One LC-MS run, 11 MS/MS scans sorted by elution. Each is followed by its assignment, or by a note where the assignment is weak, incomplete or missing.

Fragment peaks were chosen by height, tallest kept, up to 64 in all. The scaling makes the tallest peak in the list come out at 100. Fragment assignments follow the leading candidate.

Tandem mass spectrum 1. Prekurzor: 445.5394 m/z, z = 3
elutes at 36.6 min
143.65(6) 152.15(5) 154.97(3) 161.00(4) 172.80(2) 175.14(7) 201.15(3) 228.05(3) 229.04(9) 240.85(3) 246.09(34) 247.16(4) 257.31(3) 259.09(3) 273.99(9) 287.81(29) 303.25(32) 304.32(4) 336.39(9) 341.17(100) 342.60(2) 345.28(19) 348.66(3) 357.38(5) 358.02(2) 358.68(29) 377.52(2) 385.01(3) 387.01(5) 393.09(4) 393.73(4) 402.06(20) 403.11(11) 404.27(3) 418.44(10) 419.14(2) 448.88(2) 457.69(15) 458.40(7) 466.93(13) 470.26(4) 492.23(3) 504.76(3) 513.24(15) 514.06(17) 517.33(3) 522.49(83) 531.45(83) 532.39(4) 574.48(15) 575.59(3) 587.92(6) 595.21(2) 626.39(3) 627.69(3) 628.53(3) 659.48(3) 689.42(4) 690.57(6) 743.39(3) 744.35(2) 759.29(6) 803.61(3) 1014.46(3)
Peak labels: 175.14 [y1] | 246.09 [a2] | 273.99 [b2] | 287.81 [y5++] | 303.25 [y2] | 336.39 [y6-H2O++] | 345.28 [y6++] | 402.06 [y7++] | 418.44 [y3] | 457.69 [y8-H2O++] | 466.93 [y8++] | 514.06 [b4-H2O] | 517.33 [y4] | 522.49 [y9-H2O++] | 531.45 [y9++] | 574.48 [y5] | 575.59 [y5 13C] | 587.92 [y10++] | 689.42 [y6] | 803.61 [y7]
Top candidate: C[Carbamidomethyl]LEENN[Deamidated]GVDKR
Probability: 65%
Lower-ranked matches: C[Carbamidomethyl]IEENN[Deamidated]GVDKR (prob. 35%)

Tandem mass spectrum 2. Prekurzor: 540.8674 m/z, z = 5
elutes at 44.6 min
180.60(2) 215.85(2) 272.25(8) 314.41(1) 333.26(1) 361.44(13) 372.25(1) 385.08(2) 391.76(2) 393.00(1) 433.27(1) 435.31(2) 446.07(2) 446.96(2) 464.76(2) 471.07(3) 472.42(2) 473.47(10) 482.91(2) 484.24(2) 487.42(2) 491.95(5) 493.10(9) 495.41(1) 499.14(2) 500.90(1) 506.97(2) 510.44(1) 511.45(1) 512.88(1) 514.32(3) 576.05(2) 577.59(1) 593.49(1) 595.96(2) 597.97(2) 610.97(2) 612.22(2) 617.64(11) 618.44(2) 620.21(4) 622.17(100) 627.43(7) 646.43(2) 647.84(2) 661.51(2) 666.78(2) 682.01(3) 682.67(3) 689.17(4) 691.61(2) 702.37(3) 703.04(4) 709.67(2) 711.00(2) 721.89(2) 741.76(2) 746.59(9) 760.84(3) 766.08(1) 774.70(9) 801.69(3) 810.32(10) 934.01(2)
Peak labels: 361.44 [b7++] | 473.47 [y13+++] | 493.10 [b14+++ or y8++] | 627.43 [y5] | 709.67 [y13++] | 774.70 [b15++] | 810.32 [b16++]
Top candidate: SQPSHPSGHHETPPAAPDKNPQNIR selected as M+1
Probability: 30%
Lower-ranked matches: SQ[Deamidated]PSHPSGHHETPPAAPDKNPQNIR (prob. 15%); SQPSHPSGHHETPPAAPDKN[Deamidated]PQNIR (prob. 10%); none of these (prob. 45%)

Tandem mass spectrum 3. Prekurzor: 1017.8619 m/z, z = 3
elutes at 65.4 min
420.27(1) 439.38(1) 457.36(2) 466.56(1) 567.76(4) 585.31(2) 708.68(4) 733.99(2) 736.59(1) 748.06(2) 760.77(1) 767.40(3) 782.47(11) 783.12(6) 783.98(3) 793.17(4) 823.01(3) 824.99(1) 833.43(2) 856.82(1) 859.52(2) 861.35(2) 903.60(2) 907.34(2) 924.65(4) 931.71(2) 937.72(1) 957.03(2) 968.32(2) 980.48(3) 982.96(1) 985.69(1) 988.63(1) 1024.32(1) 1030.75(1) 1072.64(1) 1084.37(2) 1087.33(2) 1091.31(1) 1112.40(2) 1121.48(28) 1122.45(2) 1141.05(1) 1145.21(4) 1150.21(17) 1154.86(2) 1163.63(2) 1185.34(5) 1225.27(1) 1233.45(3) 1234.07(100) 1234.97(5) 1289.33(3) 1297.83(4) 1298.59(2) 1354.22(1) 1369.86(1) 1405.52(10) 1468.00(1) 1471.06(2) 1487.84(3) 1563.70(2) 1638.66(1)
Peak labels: 585.31 [b5] | 708.68 [y7] | 733.99 [y15++] | 767.40 [y23+++] | 782.47 [y16++ or a8] | 924.65 [y18++] | 1121.48 [y22++] | 1150.21 [y23++] | 1163.63 [b23-H2O++] | 1234.07 [y25++] | 1405.52 [y28++]
Top candidate: QISQQPAGPPAQ[Deamidated]QRPPPQGGPPQPGPGPQR
Probability: 50%
Lower-ranked matches: QISQQPAGPPAQQ[Deamidated]RPPPQGGPPQPGPGPQR (prob. 30%); QISQQPAGPPAQQRPPPQ[Deamidated]GGPPQPGPGPQR (prob. 5%); none of these (prob. 15%)

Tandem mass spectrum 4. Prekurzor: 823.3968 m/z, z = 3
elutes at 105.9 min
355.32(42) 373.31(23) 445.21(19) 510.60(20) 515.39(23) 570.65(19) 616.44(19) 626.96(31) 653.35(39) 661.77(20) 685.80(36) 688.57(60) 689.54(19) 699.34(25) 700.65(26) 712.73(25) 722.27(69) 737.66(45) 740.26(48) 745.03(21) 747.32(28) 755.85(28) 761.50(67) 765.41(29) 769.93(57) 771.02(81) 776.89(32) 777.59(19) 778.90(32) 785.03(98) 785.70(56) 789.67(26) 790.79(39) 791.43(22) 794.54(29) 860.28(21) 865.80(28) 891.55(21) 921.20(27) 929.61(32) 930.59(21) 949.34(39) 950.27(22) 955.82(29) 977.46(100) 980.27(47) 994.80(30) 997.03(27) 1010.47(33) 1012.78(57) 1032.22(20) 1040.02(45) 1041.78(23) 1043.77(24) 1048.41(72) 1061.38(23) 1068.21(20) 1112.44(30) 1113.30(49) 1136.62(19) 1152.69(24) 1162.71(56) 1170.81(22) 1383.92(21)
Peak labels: 373.31 [y3] | 515.39 [y5] | 699.34 [y7] | 737.66 [y13++] | 747.32 [b14-H2O++] | 921.20 [b17++] | 977.46 [b18++] | 980.27 [y17++] | 1012.78 [b19++] | 1048.41 [b20++] | 1113.30 [b21++] | 1152.69 [b22-H2O++] | 1170.81 [y22++]
Top candidate: KAAAPAPEEELDEC[Carbamidomethyl]EQ[Deamidated]ALAAEPK
Probability: 70%
Lower-ranked matches: KAAAPAPEEELDEC[Carbamidomethyl]EQALAAEPK selected as M+1 (prob. 20%)

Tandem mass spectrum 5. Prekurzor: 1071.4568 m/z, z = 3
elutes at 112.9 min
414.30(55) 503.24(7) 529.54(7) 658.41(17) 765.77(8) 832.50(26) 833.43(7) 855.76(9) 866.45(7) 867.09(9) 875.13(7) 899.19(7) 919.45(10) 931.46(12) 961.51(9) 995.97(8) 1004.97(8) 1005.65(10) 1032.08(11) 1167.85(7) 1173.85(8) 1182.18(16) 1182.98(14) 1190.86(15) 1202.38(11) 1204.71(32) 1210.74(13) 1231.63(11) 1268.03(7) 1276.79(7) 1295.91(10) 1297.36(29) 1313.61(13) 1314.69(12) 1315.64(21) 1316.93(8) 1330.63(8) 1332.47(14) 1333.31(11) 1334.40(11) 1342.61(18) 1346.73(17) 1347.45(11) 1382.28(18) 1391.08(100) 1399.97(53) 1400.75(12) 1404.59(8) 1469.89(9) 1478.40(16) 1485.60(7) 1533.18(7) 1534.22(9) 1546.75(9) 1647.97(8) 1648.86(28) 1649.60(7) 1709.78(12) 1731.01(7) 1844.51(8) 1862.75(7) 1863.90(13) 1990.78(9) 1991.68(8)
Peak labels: 414.30 [y4] | 503.24 [b4-NH3] | 529.54 [y5] | 832.50 [y8] | 833.43 [y8 13C] | 855.76 [y15++] | 961.51 [y9] | 995.97 [b17-H2O++] | 1004.97 [b17++] | 1167.85 [y21++] | 1182.18 [b20-H2O++] | 1190.86 [b20++] | 1202.38 [b10] | 1204.71 [y11] | 1210.74 [b21-H2O++] | 1268.03 [b22-H2O++] | 1297.36 [y23++] | 1313.61 [b11-H2O] | 1314.69 [b11-H2O 13C] | 1315.64 [y12-NH3] | 1332.47 [y12] | 1333.31 [y12 13C] | 1342.61 [b23++] | 1347.45 [y24++] | 1391.08 [b24-H2O++] | 1399.97 [b24++] | 1404.59 [y25++] | 1478.40 [y26++] | 1485.60 [b13-H2O] | 1546.75 [y14] | 1649.60 [b14-NH3] | 1709.78 [y15] | 1862.75 [b16-H2O] | 1990.78 [b17-H2O] | 1991.68 [b17-H2O 13C]
Top candidate: QEFDVMEDHAQ[Deamidated]GDYTLQDQEGDMDPGLK
Probability: 35%
Lower-ranked matches: QEFDVMEDHAQGDYTLQDQEGDMDPGLK selected as M+1 (prob. 30%); Q[Deamidated]EFDVMEDHAQGDYTLQDQEGDMDPGLK (prob. 15%); QEFDVMEDHAQGDYTLQ[Deamidated]DQEGDMDPGLK (prob. 5%); none of these (prob. 15%)

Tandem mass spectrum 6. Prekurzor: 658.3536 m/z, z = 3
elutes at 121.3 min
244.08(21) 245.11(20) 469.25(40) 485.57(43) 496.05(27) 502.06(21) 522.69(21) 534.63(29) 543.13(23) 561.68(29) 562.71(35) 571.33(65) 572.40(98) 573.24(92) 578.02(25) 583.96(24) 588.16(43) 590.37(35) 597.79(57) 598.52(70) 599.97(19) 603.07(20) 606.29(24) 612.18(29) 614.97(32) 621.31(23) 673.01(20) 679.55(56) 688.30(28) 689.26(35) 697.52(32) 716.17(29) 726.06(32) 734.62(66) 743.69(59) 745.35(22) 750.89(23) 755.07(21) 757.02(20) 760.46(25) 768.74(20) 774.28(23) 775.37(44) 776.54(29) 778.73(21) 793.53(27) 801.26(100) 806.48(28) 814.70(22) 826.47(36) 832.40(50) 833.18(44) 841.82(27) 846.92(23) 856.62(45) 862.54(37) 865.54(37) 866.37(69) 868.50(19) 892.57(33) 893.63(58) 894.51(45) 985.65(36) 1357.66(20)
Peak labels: 244.08 [y2] | 485.57 [y9++] | 571.33 [b9++] | 599.97 [b10++] | 606.29 [y11++ or a5] | 743.69 [y13++] | 745.35 [b6-NH3] | 775.37 [y7] | 801.26 [y14++] | 832.40 [y8] | 865.54 [b15++] | 866.37 [y15++]
Top candidate: ELEDFKLQ[Deamidated]HGTILGFPK
Probability: 90%

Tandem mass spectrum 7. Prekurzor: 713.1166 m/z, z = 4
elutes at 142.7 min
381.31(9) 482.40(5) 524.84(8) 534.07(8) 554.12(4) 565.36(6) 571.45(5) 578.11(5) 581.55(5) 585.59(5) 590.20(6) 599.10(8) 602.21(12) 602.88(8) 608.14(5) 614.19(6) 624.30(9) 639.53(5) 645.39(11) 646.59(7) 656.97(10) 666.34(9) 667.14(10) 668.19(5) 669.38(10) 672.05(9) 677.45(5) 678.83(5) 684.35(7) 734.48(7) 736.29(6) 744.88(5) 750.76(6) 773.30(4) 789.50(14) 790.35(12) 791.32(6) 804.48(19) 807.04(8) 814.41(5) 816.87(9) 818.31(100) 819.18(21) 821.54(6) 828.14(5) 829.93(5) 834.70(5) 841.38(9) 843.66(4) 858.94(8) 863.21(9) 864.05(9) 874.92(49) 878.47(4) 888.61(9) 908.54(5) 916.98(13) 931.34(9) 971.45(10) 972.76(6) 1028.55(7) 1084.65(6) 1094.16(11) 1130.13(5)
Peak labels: 482.40 [y4] | 645.39 [y5] | 666.34 [y11++] | 789.50 [y13++] | 818.31 [y14++] | 874.92 [y15++ or y23+++] | 888.61 [y7] | 916.98 [b17++] | 931.34 [y16++] | 971.45 [b9-NH3]
Top candidate: QVGNKTEC[Carbamidomethyl]ALLGFVSDLKQDYHAVR selected as M+1
Probability: 60%
Lower-ranked matches: QVGN[Deamidated]KTEC[Carbamidomethyl]ALLGFVSDLKQDYHAVR (prob. 10%); Q[Deamidated]VGNKTEC[Carbamidomethyl]ALLGFVSDLKQDYHAVR (prob. 10%); none of these (prob. 20%)

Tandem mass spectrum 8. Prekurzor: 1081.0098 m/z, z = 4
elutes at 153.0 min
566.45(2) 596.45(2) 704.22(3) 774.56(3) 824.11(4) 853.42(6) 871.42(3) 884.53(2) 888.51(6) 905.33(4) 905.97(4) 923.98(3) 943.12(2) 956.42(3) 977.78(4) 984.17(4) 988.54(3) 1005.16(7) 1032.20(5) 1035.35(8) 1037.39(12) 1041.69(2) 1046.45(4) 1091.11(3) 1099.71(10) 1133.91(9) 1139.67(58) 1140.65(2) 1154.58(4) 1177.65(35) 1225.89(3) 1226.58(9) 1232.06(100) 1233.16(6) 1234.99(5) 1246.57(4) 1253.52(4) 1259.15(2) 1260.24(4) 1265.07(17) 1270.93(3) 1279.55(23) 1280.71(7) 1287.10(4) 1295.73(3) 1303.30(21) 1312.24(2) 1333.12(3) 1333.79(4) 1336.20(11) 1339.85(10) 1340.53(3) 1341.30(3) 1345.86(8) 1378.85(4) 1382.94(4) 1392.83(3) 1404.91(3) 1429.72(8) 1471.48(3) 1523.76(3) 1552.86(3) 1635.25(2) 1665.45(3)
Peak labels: 905.33 [b8] | 1099.71 [y19++] | 1139.67 [y30+++] | 1232.06 [y32+++] | 1265.07 [y33+++] | 1279.55 [y22++] | 1336.20 [y23++] | 1378.85 [y12]
Top candidate: ASQQNVYNPSEGSTWNPFDDDNFSKLTAEELLNKDFAK selected as M+1
Probability: 40%
Lower-ranked matches: ASQQNVYNPSEGSTWN[Deamidated]PFDDDNFSKLTAEELLNKDFAK (prob. 15%); ASQQNVYNPSEGSTWNPFDDDN[Deamidated]FSKLTAEELLNKDFAK (prob. 10%); ASQQNVYNPSEGSTWNPFDDDNFSKLTAEELLN[Deamidated]KDFAK (prob. 5%); none of these (prob. 30%)

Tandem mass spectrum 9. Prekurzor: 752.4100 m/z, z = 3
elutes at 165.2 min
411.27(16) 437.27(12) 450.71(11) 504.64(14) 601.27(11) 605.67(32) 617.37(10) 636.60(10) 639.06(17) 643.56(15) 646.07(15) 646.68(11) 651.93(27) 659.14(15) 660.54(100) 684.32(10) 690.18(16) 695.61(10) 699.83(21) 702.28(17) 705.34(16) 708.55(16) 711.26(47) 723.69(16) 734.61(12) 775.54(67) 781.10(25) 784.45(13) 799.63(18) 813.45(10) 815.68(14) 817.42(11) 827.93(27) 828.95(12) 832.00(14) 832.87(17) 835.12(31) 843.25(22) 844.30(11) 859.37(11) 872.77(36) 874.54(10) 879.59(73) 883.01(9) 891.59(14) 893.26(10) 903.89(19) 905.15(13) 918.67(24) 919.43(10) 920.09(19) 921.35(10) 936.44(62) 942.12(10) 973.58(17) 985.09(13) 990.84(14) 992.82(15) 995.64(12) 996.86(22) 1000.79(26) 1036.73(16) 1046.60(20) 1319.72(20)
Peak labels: 705.34 [y6] | 711.26 [y13++ or b14++] | 775.54 [b15++] | 903.89 [b17++] | 936.44 [y17++]
Top candidate: LVGLESFSLAFASVQKQ[Deamidated]ATEK selected as M+1
Probability: 15%
Lower-ranked matches: LVGLESFSLAFASVQKQATEK selected as M+2 (prob. 10%); QPVGVAAVITPWNFPSAMITR (prob. 10%); none of these (prob. 65%)

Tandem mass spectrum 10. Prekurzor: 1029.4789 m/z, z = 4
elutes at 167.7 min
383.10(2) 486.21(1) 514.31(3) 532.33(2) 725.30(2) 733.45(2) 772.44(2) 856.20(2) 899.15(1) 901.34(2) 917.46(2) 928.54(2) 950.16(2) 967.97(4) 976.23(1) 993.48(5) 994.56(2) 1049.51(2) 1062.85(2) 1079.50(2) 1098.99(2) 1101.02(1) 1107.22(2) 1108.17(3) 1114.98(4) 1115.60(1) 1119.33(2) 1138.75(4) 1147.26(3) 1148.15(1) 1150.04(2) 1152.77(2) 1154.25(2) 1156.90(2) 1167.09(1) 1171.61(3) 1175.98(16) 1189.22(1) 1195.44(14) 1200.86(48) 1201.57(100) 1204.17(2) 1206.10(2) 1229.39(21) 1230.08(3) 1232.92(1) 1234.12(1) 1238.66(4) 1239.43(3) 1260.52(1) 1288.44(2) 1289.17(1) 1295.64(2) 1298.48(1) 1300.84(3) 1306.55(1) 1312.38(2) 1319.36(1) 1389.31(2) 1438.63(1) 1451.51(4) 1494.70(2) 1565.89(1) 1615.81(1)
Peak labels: 514.31 [b4] | 967.97 [y24+++] | 993.48 [y16++] | 1138.75 [b20++] | 1156.90 [y19++] | 1195.44 [b11-H2O or y31-NH3+++] | 1200.86 [y31+++] | 1229.39 [y20-H2O++] | 1300.84 [y33+++] | 1451.51 [y24++] | 1494.70 [y25++]
Top candidate: LTWIPGDDNNSPITDYVVQFEEDQFQPGVWHDHSK selected as M+1
Probability: 55%
Lower-ranked matches: LTWIPGDDNNSPITDYVVQ[Deamidated]FEEDQFQPGVWHDHSK (prob. 15%); none of these (prob. 30%)

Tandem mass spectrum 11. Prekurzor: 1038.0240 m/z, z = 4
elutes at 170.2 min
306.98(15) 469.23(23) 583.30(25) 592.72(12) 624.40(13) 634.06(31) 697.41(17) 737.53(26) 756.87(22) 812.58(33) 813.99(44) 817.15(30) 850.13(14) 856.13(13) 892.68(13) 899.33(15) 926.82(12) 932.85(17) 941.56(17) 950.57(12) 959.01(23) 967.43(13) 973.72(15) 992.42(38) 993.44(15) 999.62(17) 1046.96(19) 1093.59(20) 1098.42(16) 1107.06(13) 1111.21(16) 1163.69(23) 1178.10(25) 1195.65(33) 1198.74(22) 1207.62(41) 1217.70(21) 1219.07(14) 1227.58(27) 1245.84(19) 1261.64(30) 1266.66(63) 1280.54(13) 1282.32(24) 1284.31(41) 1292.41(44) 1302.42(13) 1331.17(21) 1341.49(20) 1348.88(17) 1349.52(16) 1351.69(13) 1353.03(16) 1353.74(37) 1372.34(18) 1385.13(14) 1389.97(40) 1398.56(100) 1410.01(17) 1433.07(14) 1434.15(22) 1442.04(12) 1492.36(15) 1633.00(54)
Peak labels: 469.23 [y4] | 583.30 [y5] | 634.06 [y11++] | 697.41 [y6] | 756.87 [b14++] | 812.58 [y7] | 941.56 [y8] | 1107.06 [b20++] | 1195.65 [b11] | 1198.74 [b22-H2O++] | 1207.62 [b22++] | 1261.64 [y23++] | 1266.66 [y11] | 1292.41 [b24++] | 1349.52 [b25++] | 1353.74 [y12] | 1389.97 [b26-H2O++] | 1398.56 [b26++]
Top candidate: ALNEFHLGTVLTTDN[Deamidated]PDLFINSIGLVSPVEEDNNPQPK
Probability: 50%
Lower-ranked matches: ALNEFHLGTVLTTDNPDLFIN[Deamidated]SIGLVSPVEEDNNPQPK (prob. 15%); ALNEFHLGTVLTTDNPDLFINSIGLVSPVEEDNNPQPK selected as M+1 (prob. 5%); none of these (prob. 30%)

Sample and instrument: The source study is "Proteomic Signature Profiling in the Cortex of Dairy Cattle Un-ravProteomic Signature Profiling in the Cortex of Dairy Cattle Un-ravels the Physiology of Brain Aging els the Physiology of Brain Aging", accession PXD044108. Sample organism: Bos taurus. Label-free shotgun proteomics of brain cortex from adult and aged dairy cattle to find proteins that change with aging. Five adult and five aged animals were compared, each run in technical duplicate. Recorded for this sample: material: brain cortex; health: healthy; treatment: adult (7-12 years). Cleavage enzyme: trypsin. Mass spectrometer LTQ Orbitrap, fragmentation CID. Expect fragment mass errors of up to 0.5 m/z.